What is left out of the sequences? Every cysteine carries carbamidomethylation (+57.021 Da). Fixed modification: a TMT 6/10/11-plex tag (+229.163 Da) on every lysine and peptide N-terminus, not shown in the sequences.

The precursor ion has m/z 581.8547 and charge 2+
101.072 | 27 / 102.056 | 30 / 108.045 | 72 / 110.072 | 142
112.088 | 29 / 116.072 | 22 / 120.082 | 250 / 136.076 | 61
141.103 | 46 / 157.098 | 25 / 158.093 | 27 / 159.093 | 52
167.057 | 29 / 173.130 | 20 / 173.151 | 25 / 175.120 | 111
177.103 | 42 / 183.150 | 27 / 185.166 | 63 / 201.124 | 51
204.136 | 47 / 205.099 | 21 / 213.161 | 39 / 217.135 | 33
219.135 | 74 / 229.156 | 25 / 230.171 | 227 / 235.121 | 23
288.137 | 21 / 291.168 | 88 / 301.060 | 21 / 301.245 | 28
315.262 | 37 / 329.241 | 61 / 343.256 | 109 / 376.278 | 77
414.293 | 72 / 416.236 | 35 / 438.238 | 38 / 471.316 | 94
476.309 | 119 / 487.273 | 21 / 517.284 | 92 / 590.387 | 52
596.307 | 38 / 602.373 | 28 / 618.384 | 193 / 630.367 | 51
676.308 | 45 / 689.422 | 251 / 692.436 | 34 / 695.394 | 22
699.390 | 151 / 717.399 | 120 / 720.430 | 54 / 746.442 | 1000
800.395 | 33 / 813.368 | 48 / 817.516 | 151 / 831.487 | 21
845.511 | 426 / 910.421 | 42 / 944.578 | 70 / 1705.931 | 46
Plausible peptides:
* IAGFAGVVLS (confident, 99%)
Mods: only the fixed ones | Formula: C52[13C]4H92N11[15N]O14 | Monoisotopic mass: 1161.6960 Da | Error: -1.0 ppm | Intensity explained: 60% | Cleavages seen: 8 of 9 | Termini: one end was not made by the enzyme | Stretches of unproven order: L9-S10
Peak annotations: 746.44 b6; 845.51 b7; 689.42 b5; 120.08 immonium F; 230.17 intact tag; 618.38 b4; 817.52 a7; 343.26 b1; 471.32 b3; 219.14 y2; 414.29 b2; 944.58 b8; 185.17 VL-28 internal; 590.39 a4; 201.12 y2-18; 177.10 GF-28 internal; 213.16 VL internal; 315.26 a1; 157.10 GV internal; 205.10 GF internal

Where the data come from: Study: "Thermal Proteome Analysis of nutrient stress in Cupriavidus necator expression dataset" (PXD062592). Organism: Cupriavidus necator H16. Experimental condition: strain: H16; material: cells. Protein digestion was performed with trypsin. Spectra were acquired on Q Exactive. Fragment peaks have been charge-reduced to 1+ wherever their charge could be determined.